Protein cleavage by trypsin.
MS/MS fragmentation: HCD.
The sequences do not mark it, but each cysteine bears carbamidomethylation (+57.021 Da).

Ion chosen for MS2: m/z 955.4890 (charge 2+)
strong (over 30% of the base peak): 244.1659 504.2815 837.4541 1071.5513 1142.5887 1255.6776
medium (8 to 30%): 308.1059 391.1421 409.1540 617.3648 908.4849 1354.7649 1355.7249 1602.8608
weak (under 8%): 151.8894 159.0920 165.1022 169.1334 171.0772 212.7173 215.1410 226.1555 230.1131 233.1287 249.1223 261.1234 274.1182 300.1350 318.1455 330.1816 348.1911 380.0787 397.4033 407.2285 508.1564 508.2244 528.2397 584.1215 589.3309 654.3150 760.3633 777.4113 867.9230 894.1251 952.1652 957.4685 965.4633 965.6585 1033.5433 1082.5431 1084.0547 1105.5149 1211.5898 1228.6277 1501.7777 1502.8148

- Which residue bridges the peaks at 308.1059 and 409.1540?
  Gap: 101.0481 | Match: threonine (T) | Residue mass: 101.0477

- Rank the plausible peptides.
  FCTFVLAYAGYIPYPK
Chance of being right: 90%

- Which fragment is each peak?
  y2 at 244.1659, y3 at 407.2285, y4 at 504.2815, y5 at 617.3648, y7 at 837.4541, y8 at 908.4849, y9 at 1071.5513, y10 at 1142.5887, y11 at 1255.6776, y14 at 1602.8608, b2 at 308.1059, b3 at 409.1540, y2-H2O at 226.1555, b3-H2O at 391.1421, internal PY-CO at 233.1287, internal TF at 249.1223, internal PY at 261.1234, internal TFV-H2O at 330.1816, internal TFV at 348.1911, internal CTFV at 508.2244

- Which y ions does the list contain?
  y2, y3, y4, y5, y7, y8, y9, y10, y11 and y14.

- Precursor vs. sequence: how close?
  Referenced to the computed m/z of 955.4815, the error is +7.9 ppm.

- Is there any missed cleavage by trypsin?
  No site was missed.

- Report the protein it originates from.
  PHD finger protein 13 (PHF13, Q86YI8), residues 31 to 46.